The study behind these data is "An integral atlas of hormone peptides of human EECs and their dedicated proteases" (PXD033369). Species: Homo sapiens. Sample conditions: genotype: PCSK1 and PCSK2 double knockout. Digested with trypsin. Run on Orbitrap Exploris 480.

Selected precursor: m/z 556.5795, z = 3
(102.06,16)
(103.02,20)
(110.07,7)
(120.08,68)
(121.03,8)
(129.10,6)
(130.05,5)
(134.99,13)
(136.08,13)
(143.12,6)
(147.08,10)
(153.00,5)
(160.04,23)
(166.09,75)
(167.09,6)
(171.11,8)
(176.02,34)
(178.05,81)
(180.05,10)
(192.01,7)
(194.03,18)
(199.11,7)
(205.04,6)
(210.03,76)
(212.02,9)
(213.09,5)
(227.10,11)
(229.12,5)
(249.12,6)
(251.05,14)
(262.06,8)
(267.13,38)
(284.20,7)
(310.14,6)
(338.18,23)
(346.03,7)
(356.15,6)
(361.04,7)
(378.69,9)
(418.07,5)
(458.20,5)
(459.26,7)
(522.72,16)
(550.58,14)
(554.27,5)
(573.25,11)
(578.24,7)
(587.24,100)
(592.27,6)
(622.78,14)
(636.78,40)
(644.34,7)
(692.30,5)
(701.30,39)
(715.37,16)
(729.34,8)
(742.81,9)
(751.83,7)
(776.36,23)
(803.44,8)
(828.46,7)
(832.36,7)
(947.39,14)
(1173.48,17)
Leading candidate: PEEVHHGEEEVETF 0.99
Chemical formula: C72H102N18O28
Theoretical neutral mass: 1666.7111 Da
Precursor mass error: +3.3 ppm
Share of listed intensity explained: 48%
Bonds covered: 10 of 13
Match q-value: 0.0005
Neutral mass: 1666.717 Da
Order not shown by the fragments: P1-E2, V4-H5, G7-E8
Fragment annotation:
102.06: E immonium
110.07: H immonium
120.08: F immonium
166.09: y1
167.09: y1 iso1
199.11: a2
227.10: b2
229.12: internal-EV
249.12: y2-H2O
267.13: y2
356.15: b3
458.20: b8^2
522.72: b9^2
550.58: prec-H2O^3
578.24: b10-H2O^2
587.24: b10^2
592.27: b5
636.78: b11^2
692.30: b12-H2O^2
701.30: b12^2
729.34: b6
742.81: b13-H2O^2
751.83: b13^2
1173.48: b10